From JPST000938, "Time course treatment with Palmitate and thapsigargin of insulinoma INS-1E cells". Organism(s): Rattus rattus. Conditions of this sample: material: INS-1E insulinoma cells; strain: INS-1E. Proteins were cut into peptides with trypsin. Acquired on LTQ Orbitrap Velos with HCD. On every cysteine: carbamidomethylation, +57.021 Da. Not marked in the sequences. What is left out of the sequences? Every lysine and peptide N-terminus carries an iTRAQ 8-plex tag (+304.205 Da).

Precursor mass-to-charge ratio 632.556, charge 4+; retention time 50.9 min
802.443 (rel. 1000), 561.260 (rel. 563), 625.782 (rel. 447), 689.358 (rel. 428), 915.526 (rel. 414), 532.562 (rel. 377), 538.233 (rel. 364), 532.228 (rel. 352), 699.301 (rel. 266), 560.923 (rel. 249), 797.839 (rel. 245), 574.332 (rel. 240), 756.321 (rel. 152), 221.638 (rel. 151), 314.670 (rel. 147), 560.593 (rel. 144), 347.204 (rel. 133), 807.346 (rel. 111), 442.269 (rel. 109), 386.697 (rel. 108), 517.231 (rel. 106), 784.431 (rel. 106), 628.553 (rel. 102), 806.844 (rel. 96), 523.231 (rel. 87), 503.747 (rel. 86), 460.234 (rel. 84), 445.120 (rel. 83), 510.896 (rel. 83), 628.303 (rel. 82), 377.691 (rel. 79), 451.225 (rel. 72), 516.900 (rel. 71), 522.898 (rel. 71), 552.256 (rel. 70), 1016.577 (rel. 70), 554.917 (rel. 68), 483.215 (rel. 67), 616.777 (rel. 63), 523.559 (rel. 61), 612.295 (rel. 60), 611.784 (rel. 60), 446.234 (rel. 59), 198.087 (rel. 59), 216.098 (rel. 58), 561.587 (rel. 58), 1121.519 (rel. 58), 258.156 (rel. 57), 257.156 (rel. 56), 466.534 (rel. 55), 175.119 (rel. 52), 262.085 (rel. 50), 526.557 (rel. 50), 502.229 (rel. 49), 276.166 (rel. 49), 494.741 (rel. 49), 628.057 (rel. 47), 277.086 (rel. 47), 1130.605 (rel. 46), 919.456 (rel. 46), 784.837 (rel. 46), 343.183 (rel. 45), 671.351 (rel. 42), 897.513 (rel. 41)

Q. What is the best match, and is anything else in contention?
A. HADGSFSDEM[Oxidation]NTILDNLATR
Confidence: 0.99

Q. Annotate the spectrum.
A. 802.443 is y7; 561.260 is b8^2; 625.782 is b9^2; 689.358 is y6; 915.526 is y8; 699.301 is b10^2; 797.839 is b12-H2O^2; 574.332 is y5; 756.321 is b11^2; 221.638 is b1^2; 314.670 is b3^2; 347.204 is y3; 807.346 is b12^2 iso1; 442.269 is b1; 386.697 is b5^2; 784.431 is y7-H2O; 628.553 is parent-NH3^4 iso1; 806.844 is b12^2; 503.747 is b7^2; 460.234 is b6^2; 628.303 is parent-NH3^4; 377.691 is b5-H2O^2; 451.225 is b6-H2O^2; 552.256 is b8-H2O^2; 1016.577 is y9; 616.777 is b9-H2O^2; 198.087 is internal NT-H2O; 216.098 is internal NT; 1121.519 is b8; 258.156 is y2-H2O; 257.156 is b2^2; 175.119 is y1; 262.085 is internal M[Oxidation]N; 276.166 is y2; 494.741 is b7-H2O^2; 628.057 is parent-H2O^4; 277.086 is internal EM[Oxidation]; 1130.605 is y10; 919.456 is b6; 343.183 is b4^2; 671.351 is y6-H2O; 897.513 is y8-H2O